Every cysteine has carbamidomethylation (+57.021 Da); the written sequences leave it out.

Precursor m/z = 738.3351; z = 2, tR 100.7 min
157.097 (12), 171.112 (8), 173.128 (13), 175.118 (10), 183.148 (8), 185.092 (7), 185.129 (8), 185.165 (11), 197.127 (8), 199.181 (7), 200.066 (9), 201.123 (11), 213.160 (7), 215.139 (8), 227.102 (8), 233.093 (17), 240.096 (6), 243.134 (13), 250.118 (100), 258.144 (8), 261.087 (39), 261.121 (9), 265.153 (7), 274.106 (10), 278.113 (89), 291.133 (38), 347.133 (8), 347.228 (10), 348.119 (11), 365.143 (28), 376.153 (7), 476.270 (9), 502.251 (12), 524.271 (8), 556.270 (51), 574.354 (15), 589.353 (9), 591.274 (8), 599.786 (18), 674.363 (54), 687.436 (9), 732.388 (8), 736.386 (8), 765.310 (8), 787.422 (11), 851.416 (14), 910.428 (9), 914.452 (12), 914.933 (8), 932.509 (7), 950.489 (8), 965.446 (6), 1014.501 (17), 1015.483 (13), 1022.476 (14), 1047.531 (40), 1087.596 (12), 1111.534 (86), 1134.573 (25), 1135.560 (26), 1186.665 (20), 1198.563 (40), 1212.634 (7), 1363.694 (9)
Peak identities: {"250.118": "a2", "278.113": "b2", "1111.534": "y9", "556.270": "y9 2+", "1047.531": "y9-CH4SO", "1198.563": "y10", "261.087": "b2-NH3", "365.143": "b3", "1134.573": "y10-CH4SO", "599.786": "y10 2+", "851.416": "y7", "243.134": "internal-LE", "173.128": "internal-SI-CO", "157.097": "internal-SP-CO", "348.119": "b3-NH3", "787.422": "y7-CH4SO", "201.123": "internal-SI", "347.228": "y3", "476.270": "y4", "589.353": "y5", "261.121": "internal-PY", "215.139": "internal-LE-CO", "347.133": "b3-H2O", "736.386": "y6", "765.310": "internal-PYDM(+15.99)LE", "524.271": "y9-CH4SO 2+", "591.274": "y10-NH3 2+", "185.092": "internal-SP", "376.153": "internal-DM(+15.99)L"}
Top candidate: NYSPYDM(+15.99)LESIK
Estimated confidence: 99%
Chemical formula: C65H98N14O23S; Calculated mass: 1474.6650 Da; Precursor mass error: -6.3 ppm; Bond coverage: 7 of 11; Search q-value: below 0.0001; Precursor neutral mass: 1474.656 Da; Stretches of unproven order: N1-Y2, P4-Y5, S10-K12

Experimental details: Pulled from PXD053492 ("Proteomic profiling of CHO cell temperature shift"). The specimen is from Cricetulus griseus. Sample conditions: strain: CHO-K1 (monoclonal antibody producing); material: cells; medium: SFM-II; treatment: temperature shift to 31 °C. Protease for the digest: trypsin. Fragmentation: HCD; instrument: Orbitrap Eclipse.